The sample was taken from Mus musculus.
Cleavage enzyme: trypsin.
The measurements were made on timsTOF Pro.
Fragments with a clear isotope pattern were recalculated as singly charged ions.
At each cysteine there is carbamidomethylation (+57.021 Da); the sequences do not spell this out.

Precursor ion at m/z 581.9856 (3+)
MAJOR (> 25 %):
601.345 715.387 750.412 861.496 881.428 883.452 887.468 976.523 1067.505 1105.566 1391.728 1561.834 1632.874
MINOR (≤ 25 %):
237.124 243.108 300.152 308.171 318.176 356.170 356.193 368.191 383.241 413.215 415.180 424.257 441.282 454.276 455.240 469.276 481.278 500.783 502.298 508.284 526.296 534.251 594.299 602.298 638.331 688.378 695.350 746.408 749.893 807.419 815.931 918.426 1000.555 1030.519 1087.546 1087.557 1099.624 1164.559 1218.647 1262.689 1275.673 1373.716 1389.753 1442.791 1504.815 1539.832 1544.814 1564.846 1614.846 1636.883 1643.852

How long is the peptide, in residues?
16 residues long.

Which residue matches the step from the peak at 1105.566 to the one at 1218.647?
The peaks are 113.081 apart, matching leucine or isoleucine (L/I) with residue mass 113.084.

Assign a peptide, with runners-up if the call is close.
LGGQIGLEDFIFAHVK
Est. probability: 0.95

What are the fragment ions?
243.108 [internal GGQ]; 300.152 [internal GLE]; 308.171 [internal AHV]; 356.170 [internal FAH]; 356.193 [b4]; 383.241 [y3]; 415.180 [internal GLED]; 441.282 [a5]; 454.276 [y4]; 455.240 [internal FAHV]; 469.276 [b5]; 508.284 [b6-H2O]; 526.296 [b6]; 601.345 [y5]; 749.893 [b14++]; 750.412 [b8-H2O]; 807.419 [y15-NH3++]; 815.931 [y15++]; 861.496 [y7]; 883.452 [b9]; 976.523 [y8]; 1030.519 [b10]; 1087.557 [y9-H2O]; 1105.566 [y9]; 1218.647 [y10]; 1275.673 [y11]

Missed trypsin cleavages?
None.